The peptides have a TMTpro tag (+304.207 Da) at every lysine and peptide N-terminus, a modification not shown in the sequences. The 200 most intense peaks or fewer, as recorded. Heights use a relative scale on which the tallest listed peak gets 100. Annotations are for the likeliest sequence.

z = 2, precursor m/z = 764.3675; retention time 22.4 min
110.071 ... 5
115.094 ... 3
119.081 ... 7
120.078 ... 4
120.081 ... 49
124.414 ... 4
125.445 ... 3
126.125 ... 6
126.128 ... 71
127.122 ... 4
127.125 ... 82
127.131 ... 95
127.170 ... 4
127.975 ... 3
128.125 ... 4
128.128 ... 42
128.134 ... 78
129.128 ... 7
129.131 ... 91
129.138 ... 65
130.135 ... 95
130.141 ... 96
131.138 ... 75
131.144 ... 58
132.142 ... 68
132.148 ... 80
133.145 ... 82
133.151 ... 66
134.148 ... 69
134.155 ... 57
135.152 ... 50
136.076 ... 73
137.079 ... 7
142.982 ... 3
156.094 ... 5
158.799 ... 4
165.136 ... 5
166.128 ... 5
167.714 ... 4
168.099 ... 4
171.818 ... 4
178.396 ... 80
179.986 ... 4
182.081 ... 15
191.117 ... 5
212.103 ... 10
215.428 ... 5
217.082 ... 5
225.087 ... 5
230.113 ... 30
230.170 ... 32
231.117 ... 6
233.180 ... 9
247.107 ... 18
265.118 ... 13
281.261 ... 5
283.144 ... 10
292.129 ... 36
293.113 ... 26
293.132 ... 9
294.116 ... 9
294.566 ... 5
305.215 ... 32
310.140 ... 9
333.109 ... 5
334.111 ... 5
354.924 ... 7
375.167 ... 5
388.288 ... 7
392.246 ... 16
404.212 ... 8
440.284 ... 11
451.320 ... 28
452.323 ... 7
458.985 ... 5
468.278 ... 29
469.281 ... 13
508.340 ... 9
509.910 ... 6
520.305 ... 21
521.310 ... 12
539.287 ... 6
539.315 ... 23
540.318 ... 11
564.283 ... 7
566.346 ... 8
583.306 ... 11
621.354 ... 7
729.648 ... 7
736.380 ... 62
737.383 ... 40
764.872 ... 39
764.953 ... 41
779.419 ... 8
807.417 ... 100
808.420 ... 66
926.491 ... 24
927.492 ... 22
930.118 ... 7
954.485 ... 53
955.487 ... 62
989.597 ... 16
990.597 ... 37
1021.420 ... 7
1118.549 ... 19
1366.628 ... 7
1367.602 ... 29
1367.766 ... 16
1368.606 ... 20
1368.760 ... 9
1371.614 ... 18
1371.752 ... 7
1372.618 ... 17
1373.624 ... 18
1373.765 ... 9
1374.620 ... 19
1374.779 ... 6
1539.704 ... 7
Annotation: 120.081 imm. F, 126.125 tag reporter, 126.128 tag reporter, 127.122 tag reporter, 127.125 tag reporter, 127.131 tag reporter, 128.125 tag reporter, 128.128 tag reporter, 128.134 tag reporter, 129.128 tag reporter, 129.131 tag reporter, 129.138 tag reporter, 130.135 tag reporter, 130.141 tag reporter, 131.138 tag reporter, 131.144 tag reporter, 132.142 tag reporter, 132.148 tag reporter, 133.145 tag reporter, 133.151 tag reporter, 134.148 tag reporter, 134.155 tag reporter, 135.152 tag reporter, 136.076 imm. Y, 137.079 imm. Y iso1, 182.081 y(1), 292.129 y(2)-H2O, 293.113 y(2)-NH3, 293.132 y(2)-H2O iso1, 294.116 y(2)-NH3 iso1, 305.215 intact tag, 310.140 y(2), 392.246 b(1), 520.305 b(2), 521.310 b(2) iso1, 621.354 b(3), 736.380 b(4), 737.383 b(4) iso1, 779.419 a(5), 807.417 b(5), 808.420 b(5) iso1, 926.491 a(6), 927.492 a(6) iso1, 954.485 b(6), 955.487 b(6) iso1
Ranking:
- SQTDAFYTQY (0.99)
Modifications: only the fixed ones
Error: -0.6 ppm
Share of listed intensity explained: 71%
Backbone bonds with an ion: 8 of 9
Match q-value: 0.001
Protein: ATP synthase subunit epsilon, mitochondrial (ATP15, P21306)
Residues: 39-48
Precursor neutral mass: 1526.720 Da
Specificity: one end was not made by the enzyme

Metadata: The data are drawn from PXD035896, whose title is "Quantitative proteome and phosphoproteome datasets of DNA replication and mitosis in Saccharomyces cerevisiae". In terms of species, the sample is from Saccharomyces cerevisiae. The enzyme used for digestion was trypsin. Fragmentation type: HCD.